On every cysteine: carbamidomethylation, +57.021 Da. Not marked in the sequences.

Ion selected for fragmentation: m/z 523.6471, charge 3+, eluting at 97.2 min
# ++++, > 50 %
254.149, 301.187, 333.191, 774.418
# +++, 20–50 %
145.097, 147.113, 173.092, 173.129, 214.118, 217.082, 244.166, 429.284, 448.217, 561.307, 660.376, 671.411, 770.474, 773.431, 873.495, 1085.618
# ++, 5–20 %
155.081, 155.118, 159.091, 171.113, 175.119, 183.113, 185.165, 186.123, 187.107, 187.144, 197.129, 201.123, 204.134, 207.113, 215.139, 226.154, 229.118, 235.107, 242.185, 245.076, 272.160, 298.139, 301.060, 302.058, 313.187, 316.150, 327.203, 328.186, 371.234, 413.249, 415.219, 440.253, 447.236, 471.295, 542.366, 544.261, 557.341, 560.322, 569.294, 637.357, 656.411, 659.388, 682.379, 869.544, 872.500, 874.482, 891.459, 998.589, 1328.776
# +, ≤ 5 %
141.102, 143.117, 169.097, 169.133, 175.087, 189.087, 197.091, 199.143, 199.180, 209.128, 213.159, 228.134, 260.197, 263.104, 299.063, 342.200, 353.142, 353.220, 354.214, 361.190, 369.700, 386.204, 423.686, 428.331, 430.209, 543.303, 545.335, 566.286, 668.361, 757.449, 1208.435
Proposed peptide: IGTLVSEVVEIKPGK (99%)
Mods: none
Molecular formula: C71H125N17O22
Theoretical neutral mass: 1567.9185 Da
Explained intensity: 32%
Backbone bonds with an ion: 12 of 14
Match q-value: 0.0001
From protein: DUF3108 domain-containing protein (B9G79_11335, A0A1Z3N9I6)
Protein positions: 383-397
Protein's organism: Bdellovibrio bacteriovorus
Measured neutral mass: 1567.919 Da
Residues the ladder does not order: I1-G2, L4-V5
Ions assigned:
254.149,b3-H2O
301.187,y3
244.166,a3
671.411,y6
147.113,y1
770.474,y7
1085.618,y10
429.284,y4
272.160,b3
682.379,b7-H2O
186.123,y2-H2O
327.203,y6-H2O 2+
171.113,b2
204.134,y2
998.589,y9
316.150,internal VSE
328.186,internal EVV
415.219,internal VSEV
869.544,y8
187.107,y2-NH3
298.139,internal VSE-H2O
542.366,y5
143.117,a2
342.200,internal VEI
Looks chimeric with: ATVNVLNWK, 2+, precursor 522.80. Ions: b2 173.092, y2 333.191, b4 386.204, y3 447.236, y4 560.322, y5 659.388, y6 773.431, y7 872.500

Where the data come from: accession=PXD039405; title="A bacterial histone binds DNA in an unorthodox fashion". Peptides were generated by digestion with trypsin. For these spectra the fragmentation method was HCD.